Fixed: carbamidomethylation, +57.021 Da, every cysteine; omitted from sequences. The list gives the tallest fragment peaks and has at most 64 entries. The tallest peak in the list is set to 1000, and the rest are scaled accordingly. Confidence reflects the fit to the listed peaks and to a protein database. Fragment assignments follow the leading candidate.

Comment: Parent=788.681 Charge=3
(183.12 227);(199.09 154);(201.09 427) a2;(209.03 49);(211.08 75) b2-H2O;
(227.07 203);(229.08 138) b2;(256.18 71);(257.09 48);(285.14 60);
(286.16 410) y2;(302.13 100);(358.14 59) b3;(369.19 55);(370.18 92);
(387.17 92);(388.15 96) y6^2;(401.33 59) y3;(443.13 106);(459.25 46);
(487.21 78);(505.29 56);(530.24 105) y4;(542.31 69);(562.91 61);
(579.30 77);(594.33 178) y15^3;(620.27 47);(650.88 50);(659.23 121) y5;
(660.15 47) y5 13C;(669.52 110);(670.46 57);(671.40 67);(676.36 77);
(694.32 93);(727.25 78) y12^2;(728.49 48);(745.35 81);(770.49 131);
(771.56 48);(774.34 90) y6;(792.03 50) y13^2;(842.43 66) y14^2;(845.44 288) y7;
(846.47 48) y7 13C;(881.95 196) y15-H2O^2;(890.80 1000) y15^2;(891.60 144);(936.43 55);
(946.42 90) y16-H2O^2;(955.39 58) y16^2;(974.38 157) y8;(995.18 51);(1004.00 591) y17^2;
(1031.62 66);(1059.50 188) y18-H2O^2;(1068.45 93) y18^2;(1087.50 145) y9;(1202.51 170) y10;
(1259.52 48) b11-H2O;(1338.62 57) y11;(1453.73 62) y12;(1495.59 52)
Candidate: EVEPEPTEDK(+8.01)DLEADEEDTR(+10.01) 99%
Species: Homo sapiens | Residues whose order the peaks leave open: E1-V2, T19-R20

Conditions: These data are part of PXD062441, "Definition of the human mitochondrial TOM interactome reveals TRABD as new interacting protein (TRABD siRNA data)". Sample source (organism): Homo sapiens. Sample conditions: strain: HEK293 Flp-In T-REx; material: whole cell lysate; medium: SILAC DMEM high glucose with 10% dialyzed FBS; time: 72 h after siRNA transfection; silac mix: TRABD siRNA versus non-targeting siRNA. The protease used was trypsin. MS2 spectra: HCD, acquired on Orbitrap Ascend. The fragment scans are low resolution (about ±0.5 m/z).